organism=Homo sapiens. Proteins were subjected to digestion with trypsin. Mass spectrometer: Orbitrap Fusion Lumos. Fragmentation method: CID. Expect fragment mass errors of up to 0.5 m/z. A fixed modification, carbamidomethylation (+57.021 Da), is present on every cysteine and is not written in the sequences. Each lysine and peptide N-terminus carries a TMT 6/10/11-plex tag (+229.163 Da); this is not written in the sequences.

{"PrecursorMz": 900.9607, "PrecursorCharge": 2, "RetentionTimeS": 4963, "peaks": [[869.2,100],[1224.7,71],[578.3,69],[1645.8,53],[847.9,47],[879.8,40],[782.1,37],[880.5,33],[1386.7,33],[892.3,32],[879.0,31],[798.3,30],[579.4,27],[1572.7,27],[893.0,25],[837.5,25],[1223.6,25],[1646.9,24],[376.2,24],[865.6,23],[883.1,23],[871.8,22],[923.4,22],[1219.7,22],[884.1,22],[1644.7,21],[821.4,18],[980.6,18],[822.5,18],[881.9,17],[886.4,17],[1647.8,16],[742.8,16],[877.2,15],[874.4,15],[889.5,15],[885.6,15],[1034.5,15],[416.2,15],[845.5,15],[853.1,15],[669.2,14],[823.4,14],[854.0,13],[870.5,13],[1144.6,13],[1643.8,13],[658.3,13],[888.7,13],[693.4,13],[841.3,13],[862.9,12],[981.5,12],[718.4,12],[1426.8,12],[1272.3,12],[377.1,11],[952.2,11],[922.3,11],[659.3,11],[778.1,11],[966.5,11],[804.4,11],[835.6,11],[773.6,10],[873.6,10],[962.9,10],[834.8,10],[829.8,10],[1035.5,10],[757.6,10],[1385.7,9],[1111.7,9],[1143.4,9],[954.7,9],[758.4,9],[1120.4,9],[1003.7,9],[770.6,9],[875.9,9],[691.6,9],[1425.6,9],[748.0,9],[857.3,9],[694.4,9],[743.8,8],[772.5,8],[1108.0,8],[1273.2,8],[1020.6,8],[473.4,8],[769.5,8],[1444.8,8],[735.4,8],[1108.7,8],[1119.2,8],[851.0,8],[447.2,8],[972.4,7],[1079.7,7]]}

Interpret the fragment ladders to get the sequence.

Precursor m/z 900.9607 at 2+ works out to 1799.907 Da neutral mass.

y fragments, read from the C-terminus, starting with one water and one proton (19.018):
y1 376.2: +357.2 = K(+229.16)
y2 447.2: +71.0 = A
y3 578.3: +131.1 = M
y5 879.0: +300.7 = tentatively D + W, order unknown
y6 980.6: +101.6 = T
y7 1143.4: +162.8 = Y
y 1385.7: +242.3 = tentatively E + L/I, or N + Q, order unknown
Remaining mass between the last y ion and MH+: 415.2 = W with the terminal +229.16

Beginning at a proton (1.007), read the b ions from the N-terminus:
b1 416.2: +415.2 = W with the terminal +229.16
b2 473.4: +57.2 = G
b4 658.3: +184.9 = tentatively A + N, or G + Q, order unknown
b5 821.4: +163.1 = Y
b6 922.3: +100.9 = T
b7 1108.7: +186.4 = W
b8 1223.6: +114.9 = D
b10 1425.6: +202.0 = tentatively A + M, or D + S, or T + T, order unknown
Whole peptide (MH+, less water) minus the last b ion: 357.3 = K(+229.16)

Putting the steps together: WG[184.9 Da]YTWDMAK. This is not a full sequence.

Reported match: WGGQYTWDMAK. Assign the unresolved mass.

GQ accounts for the 184.9 gap (calc. 185.080).
Total: 1799.907 Da calculated, 1799.907 Da from the precursor.

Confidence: confident
Annotated peaks: 376.2 y1, 447.2 y2, 578.3 y3, 879.0 y5, 980.6 y6, 1143.4 y7, 1385.7 y10, 416.2 b1, 473.4 b2, 658.3 b4, 821.4 b5, 922.3 b6, 1108.7 b7, 1223.6 b8, 1425.6 b10, 804.4 b5-17, 693.4 y4 or y10^2, 892.3 precursor-18^2, 579.4 y3 iso1, 981.5 y6 iso1